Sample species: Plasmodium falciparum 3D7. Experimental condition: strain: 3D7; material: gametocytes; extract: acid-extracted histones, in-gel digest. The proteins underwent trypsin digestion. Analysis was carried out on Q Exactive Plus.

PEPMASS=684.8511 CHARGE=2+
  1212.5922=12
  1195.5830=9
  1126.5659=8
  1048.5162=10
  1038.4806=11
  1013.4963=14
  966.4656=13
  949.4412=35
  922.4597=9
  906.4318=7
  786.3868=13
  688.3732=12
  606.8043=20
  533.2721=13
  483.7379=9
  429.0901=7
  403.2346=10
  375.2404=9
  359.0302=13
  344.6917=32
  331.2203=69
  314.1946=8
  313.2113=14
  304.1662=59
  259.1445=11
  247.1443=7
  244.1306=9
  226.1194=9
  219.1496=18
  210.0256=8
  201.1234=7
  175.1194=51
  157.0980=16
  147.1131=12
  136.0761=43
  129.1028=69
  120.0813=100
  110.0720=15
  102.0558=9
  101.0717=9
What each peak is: 175.1194: y1 | 331.2203: y2 | 688.3732: y5 | 344.6917: y5^2+ | 966.4656: y7 | 483.7379: y7^2+ | 533.2721: y8^2+ | 1212.5922: y9 | 606.8043: y9^2+ | 157.0980: b2 | 304.1662: b3 | 403.2346: b4 | 1038.4806: b9 | 313.2113: y2-H2O | 314.1946: y2-NH3 | 949.4412: y7-NH3 | 1048.5162: y8-NH3 | 1195.5830: y9-NH3 | 129.1028: a2 | 375.2404: a4 | 219.1496: int. VF-CO | 247.1443: int. VF | 102.0558: Imm-E | 120.0813: Imm-F | 136.0761: Imm-Y
Assignment: GVFVYDIEDRR [0.99]
Calculated mass: 1367.6834 Da; Mass error: +3.1 ppm; Bond coverage: 6 of 10; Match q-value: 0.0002; From protein: Ornithine aminotransferase (OAT, Q6LFH8); Protein's organism: Plasmodium falciparum